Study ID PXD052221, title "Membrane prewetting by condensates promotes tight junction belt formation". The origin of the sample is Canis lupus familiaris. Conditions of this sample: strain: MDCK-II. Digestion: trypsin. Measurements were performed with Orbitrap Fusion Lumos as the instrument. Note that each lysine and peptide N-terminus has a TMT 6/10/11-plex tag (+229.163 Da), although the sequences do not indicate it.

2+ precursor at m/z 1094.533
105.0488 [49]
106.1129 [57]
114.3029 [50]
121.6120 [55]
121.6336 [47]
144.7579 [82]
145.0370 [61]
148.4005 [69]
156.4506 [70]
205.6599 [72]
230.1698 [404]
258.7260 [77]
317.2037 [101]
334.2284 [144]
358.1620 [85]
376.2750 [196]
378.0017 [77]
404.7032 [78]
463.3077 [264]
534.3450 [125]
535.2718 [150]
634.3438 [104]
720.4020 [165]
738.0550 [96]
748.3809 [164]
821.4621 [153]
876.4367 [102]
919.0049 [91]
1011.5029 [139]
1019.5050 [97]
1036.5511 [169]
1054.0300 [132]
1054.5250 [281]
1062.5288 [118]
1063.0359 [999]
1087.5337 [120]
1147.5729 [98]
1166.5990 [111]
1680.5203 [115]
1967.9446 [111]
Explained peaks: 230.1698 intact tag; 317.2037 b1; 376.2750 y1; 463.3077 y2; 534.3450 y3; 535.2718 b2; 634.3438 b3; 720.4020 y5; 748.3809 b4; 821.4621 y6; 876.4367 b5; 1019.5050 y8-NH3; 1036.5511 y8; 1062.5288 p-CH4SO²⁺; 1147.5729 y9-H2O
Assignment: SW[Dioxidation]VNQM[Oxidation]ESQTGEASK
Assignment confidence: strong
PTMs: dioxidation on W2 and oxidation on M6
Chemical formula: C85[13C]8H148N22[15N]2O34S
Matched intensity: 42%
Backbone bonds with an ion: 11 of 14
Source protein: Ras GTPase-activating-like protein IQGAP1 (IQGAP1, A0A8C0RAA7)
Organism: Canis lupus
Precursor neutral mass: 2187.051 Da
Residues whose order the peaks leave open: M6-E7, S8-Q9, G11-E12